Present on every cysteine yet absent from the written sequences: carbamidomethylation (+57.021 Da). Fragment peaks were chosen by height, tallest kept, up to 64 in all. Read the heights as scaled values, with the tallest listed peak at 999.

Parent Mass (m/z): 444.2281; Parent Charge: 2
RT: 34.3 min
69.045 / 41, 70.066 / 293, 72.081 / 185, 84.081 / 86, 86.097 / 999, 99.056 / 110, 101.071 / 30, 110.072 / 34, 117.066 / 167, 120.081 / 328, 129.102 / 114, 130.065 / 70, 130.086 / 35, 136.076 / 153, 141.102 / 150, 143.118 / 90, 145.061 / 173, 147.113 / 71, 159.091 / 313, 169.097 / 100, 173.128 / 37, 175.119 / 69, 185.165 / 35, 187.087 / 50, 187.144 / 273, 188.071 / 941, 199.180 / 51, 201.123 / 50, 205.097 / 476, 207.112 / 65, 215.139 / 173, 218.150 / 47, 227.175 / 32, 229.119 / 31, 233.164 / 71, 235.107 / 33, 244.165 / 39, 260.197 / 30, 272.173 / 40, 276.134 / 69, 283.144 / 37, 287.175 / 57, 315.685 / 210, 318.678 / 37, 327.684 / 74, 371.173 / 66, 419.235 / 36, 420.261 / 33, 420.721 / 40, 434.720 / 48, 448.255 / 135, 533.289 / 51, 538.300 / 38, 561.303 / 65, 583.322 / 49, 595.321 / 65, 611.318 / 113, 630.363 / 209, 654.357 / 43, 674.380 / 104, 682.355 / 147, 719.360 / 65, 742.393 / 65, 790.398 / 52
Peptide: PAWNFPR
Reliability: 90%
Chemical formula: C43H58N12O9 | Precursor mass error: -3.7 ppm | Bonds covered: 6 of 6 | Taxon: Psylliodes chrysocephalus | Observed mass: 886.442 Da | Order not shown by the fragments: none
Fragment annotation: 70.066 = immonium P; 120.081 = immonium F; 141.102 = a2; 159.091 = immonium W; 169.097 = b2; 175.119 = y1; 272.173 = y2; 419.235 = y3; 533.289 = y4; 719.360 = y5; 790.398 = y6

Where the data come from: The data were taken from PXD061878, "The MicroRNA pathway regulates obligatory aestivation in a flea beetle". The sample originates from Psylliodes chrysocephalus. Conditions of this sample: material: whole body, adult females (pool of 4). Digestion was done with trypsin. The mass spectrometer used was Q Exactive, with HCD as the fragmentation method.